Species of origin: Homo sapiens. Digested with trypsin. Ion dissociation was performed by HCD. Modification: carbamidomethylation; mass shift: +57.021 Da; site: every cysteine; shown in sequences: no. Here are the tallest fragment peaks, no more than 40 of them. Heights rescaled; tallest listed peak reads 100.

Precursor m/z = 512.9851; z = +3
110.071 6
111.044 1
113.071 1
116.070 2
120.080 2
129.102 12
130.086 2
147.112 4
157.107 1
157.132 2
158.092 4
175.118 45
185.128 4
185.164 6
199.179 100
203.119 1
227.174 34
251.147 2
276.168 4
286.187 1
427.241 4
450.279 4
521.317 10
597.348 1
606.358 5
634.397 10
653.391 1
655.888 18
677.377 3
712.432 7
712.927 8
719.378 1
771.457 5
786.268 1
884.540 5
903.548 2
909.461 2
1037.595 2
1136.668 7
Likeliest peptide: ILVGNRLHLAFKR - 99%
Theoretical neutral mass: 1535.9413 Da
Precursor mass error: -5.1 ppm
Share of listed intensity explained: 83%
Bond coverage: 9 of 12
Neutral mass: 1535.933 Da
Assigned peaks:
110.071 6 = immonium H
111.044 1 = ?
113.071 1 = ?
116.070 2 = ?
120.080 2 = immonium F
129.102 12 = ?
130.086 2 = ?
147.112 4 = ?
157.107 1 = y1-H2O
157.132 2 = int LA-CO
158.092 4 = y1-NH3
175.118 45 = y1
185.128 4 = int LA
185.164 6 = ?
199.179 100 = a2
203.119 1 = ?
227.174 34 = b2
251.147 2 = int LH
276.168 4 = int FK
286.187 1 = y2-NH3
427.241 4 = int VGNR
450.279 4 = y3
521.317 10 = y4
597.348 1 = ?
606.358 5 = y10²⁺
634.397 10 = y5
653.391 1 = ?
655.888 18 = y11²⁺
677.377 3 = ?
712.432 7 = y12²⁺
712.927 8 = ?
719.378 1 = ?
771.457 5 = y6
786.268 1 = ?
884.540 5 = y7
903.548 2 = b8
909.461 2 = ?
1037.595 2 = ?
1136.668 7 = ?